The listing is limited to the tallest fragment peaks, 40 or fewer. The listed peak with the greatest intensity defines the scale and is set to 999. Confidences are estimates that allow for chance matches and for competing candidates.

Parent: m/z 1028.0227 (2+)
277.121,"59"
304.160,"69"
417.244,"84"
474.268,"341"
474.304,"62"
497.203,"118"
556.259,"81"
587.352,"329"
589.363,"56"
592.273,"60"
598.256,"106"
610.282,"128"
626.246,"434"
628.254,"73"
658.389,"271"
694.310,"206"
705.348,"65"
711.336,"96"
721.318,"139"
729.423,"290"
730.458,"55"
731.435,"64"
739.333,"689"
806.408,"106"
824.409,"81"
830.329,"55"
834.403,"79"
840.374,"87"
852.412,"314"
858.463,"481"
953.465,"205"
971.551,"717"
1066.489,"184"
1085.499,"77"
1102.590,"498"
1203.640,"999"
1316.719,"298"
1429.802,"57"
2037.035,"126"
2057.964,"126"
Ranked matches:
#1 GYFEELITMLEAALGLER	0.99
PTMs: none
Monoisotopic mass: 2054.0394 Da
Precursor error: -4.2 ppm
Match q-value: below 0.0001
Source protein: Clathrin heavy chain 1 (CLTC, Q00610)
Taxon: Homo sapiens
Precursor neutral mass: 2054.031 Da
Residues whose order the peaks leave open: G1-E4, E17-R18
Fragment ions: 304.160 y2+, 417.244 y3+, 474.268 y4+, 587.352 y5+, 658.389 y6+, 729.423 y7+, 858.463 y8+, 971.551 y9+, 1102.590 y10+, 1203.640 y11+, 1316.719 y12+, 1429.802 y13+, 497.203 b4+, 626.246 b5+, 739.333 b6+, 852.412 b7+, 953.465 b8+, 721.318 b6-H2O+, 834.403 b7-H2O+, 1066.489 b9-H2O+, 711.336 a6+

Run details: The sample is from Homo sapiens. Sample conditions: material: cerebral cortex; clinical group: Alzheimer disease; extract: sarkosyl-insoluble fraction. Enzyme: trypsin. Acquired on timsTOF Pro.